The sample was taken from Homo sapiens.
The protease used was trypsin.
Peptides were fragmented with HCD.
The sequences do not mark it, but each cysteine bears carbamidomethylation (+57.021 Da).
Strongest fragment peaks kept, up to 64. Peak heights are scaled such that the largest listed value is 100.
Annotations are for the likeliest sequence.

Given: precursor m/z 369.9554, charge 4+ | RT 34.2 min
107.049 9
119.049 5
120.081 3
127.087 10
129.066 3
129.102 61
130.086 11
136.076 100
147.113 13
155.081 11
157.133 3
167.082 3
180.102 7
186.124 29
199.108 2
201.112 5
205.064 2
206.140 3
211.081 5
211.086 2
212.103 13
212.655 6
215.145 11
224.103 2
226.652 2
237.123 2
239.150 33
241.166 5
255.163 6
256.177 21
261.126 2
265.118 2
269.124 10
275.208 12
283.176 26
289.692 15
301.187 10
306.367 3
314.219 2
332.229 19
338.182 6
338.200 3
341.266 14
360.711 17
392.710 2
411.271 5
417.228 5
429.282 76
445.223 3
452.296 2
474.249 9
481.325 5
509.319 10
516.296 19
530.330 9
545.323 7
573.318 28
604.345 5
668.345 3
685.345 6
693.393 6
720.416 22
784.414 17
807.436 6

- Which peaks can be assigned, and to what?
  - 147.113: y1
- 275.208: y2
- 332.229: y3
- 429.282: y4
- 215.145: y4(2+)
- 530.330: y5
- 693.393: y6
- 807.436: y7
- 256.177: b2
- 516.296: b4
- 573.318: b5
- 784.414: b7
- 392.710: b7(2+)
- 129.102: y1-H2O
- 130.086: y1-NH3
- 314.219: y3-H2O
- 411.271: y4-H2O
- 239.150: b2-NH3
- 120.081: b2-NH3(2+)
- 452.296: b4-CH4SO
- 509.319: b5-CH4SO
- 720.416: b7-CH4SO
- 341.266: a3
- 545.323: a5
- 127.087: GP-CO internal
- 155.081: GP internal
- 186.124: GK internal
- 199.108: TP internal
- 205.064: M(+15.99)G internal
- 212.103: PN internal
- 237.123: YT-CO internal
- 261.126: IM(+15.99) internal
- 265.118: YT internal
- 269.124: GPN internal
- 283.176: PGK internal
- 417.228: RIM(+15.99) internal
- 474.249: RIM(+15.99)G internal
- 136.076: imm. Y

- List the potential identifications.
  VRIM(+15.99)GPNYTPGKK [99%]